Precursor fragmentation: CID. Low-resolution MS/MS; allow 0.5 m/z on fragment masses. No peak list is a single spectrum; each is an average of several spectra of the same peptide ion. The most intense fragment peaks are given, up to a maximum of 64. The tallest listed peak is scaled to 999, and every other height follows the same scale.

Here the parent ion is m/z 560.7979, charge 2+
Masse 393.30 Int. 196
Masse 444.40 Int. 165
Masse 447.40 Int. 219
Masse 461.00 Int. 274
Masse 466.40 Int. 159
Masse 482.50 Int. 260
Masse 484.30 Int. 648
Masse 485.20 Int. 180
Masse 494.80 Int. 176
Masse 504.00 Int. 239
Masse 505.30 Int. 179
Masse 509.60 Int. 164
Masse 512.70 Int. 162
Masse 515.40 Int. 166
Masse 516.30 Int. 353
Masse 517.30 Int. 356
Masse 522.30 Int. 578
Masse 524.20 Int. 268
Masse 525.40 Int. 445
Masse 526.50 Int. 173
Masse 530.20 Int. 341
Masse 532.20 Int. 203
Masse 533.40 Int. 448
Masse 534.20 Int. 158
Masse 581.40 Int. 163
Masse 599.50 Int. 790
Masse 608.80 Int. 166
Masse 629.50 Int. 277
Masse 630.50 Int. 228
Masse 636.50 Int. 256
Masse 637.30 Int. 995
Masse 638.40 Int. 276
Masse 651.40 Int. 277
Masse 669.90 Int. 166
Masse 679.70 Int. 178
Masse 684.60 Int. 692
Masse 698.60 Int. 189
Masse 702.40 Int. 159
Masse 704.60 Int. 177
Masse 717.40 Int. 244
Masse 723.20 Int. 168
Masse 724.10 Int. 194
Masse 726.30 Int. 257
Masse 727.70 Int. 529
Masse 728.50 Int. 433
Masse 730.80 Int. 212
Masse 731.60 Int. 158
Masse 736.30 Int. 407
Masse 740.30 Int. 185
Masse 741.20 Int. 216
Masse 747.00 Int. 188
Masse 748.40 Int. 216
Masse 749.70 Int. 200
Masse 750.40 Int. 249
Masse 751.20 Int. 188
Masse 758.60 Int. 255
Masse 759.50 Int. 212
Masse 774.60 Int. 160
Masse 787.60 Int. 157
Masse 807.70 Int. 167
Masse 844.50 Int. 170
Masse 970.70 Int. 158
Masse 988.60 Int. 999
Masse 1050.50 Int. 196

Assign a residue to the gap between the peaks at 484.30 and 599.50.
The spacing of 115.20 matches aspartate (D), whose residue mass is 115.03.

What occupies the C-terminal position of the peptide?
Asparagine, N.

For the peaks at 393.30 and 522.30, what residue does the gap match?
The gap is 129.00, which matches glutamate (E), residue mass 129.04.

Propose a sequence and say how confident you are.
LSAIVDEFLN, probability 99%

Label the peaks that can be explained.
393.30: y3 +FLN; 522.30: y4 +E; 637.30: y5 +D; 736.30: y6 +V; 484.30: b5; 599.50: b6 +D; 988.60: b9 +EFL; 505.30: y4-NH3; 466.40: b5-H2O; 581.40: b6-H2O; 485.20: b5 13C; 638.40: y5 13C

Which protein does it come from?
Cohesin subunit psc3 (psc3, O13816), residues 953 to 962.

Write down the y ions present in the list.
y3, y4, y5 and y6.